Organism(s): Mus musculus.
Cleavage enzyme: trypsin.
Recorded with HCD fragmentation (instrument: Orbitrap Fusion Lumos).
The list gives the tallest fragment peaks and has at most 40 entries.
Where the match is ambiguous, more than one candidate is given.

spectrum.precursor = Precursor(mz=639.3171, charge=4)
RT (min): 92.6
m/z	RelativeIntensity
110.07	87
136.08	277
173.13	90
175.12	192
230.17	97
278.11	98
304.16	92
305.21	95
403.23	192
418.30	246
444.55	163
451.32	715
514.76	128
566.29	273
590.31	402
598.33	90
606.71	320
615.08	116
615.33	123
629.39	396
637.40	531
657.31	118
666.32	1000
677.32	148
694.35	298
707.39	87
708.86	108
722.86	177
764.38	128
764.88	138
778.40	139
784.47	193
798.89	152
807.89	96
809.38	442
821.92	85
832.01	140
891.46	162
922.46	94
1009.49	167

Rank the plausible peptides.
(tmtpro)-FQSSHHSTDITSLDQYVER, probability 99%

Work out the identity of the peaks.
110.07 (immonium H), 136.08 (immonium Y), 175.12 (y1), 304.16 (y2), 305.21 (tag ion), 403.23 (y3), 444.55 (b9+++), 514.76 (b6++), 566.29 (y4), 657.31 (b9-H2O++), 666.32 (b9++), 677.32 (y5-NH3), 694.35 (y5), 722.86 (b10++), 764.38 (b11-H2O++), 764.88 (b11-H2O++ isotope), 807.89 (b12-H2O++), 809.38 (y6), 891.46 (b5), 922.46 (y7), 1009.49 (y8)